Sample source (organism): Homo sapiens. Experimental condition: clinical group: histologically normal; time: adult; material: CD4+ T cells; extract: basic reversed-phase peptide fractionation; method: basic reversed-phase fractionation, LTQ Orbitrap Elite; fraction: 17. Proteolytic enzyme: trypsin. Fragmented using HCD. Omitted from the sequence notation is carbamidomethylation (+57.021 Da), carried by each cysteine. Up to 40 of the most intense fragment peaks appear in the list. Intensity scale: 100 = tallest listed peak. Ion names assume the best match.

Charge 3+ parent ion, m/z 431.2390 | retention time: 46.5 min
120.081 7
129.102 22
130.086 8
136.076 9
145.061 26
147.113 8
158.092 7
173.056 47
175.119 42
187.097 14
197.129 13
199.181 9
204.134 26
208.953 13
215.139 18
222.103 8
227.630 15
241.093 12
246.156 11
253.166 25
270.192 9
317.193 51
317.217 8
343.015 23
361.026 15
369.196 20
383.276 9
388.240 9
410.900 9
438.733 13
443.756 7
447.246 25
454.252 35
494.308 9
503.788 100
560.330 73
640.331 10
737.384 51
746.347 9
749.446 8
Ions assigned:
a1 145.061
y1-NH3 158.092
b1 173.056
y1 175.119
y4++ 227.630
y2 246.156
internal LR 270.192
y3 317.193
y6++ 369.196
internal ILR 383.276
y7-NH3++ 438.733
y7++ 447.246
y4 454.252
y8++ 503.788
y9++ 560.330
y5 640.331
y6 737.384
Match: (carb)-EILRPWHAAR
ID confidence: 99%
Modifications: carbamylation on the N-terminus
Calculated monoisotopic mass: 1290.6945 Da
Backbone bonds with an ion: 9 of 9
Precursor neutral mass: 1290.695 Da
Residues whose order the peaks leave open: none